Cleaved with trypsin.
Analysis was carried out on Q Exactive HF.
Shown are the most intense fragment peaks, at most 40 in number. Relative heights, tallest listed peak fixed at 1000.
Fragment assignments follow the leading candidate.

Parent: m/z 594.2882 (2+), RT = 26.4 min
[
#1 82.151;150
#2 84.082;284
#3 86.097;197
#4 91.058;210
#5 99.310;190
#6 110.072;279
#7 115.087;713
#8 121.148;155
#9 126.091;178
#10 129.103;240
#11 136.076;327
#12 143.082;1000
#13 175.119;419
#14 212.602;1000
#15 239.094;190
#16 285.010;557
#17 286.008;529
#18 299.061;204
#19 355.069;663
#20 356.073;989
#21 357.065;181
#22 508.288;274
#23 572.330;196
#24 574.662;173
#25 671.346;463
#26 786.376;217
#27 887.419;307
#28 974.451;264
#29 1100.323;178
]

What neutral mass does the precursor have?
Taking the proton mass 1.00728 off the m/z and then multiplying by 2 gives 1186.562 Da.

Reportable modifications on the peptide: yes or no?
Yes, the peptide carries acetylation on K9.

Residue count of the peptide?
10 residues in total.

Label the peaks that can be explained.
mz,ion
175.119,y1+
508.288,y3+
671.346,y4+
786.376,y5+
887.419,y6+
974.451,y7+
143.082,b2+
115.087,a2+
126.091,immonium K(ac)-NH3
136.076,immonium Y

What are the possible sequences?
AAASTDYYK(ac)R 99%

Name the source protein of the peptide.
Pyruvate dehydrogenase E1 component subunit alpha, somatic form, mitochondrial (Pdha1, P35486), residues 236 to 245.

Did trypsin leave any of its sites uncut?
Zero missed sites.

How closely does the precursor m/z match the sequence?
The m/z calculates to 594.2882, so the error is 0.0 ppm.

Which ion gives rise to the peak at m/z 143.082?
The peak at m/z 143.082 is assigned to b2+, which represents the first 2 residues (AA), charge 1+.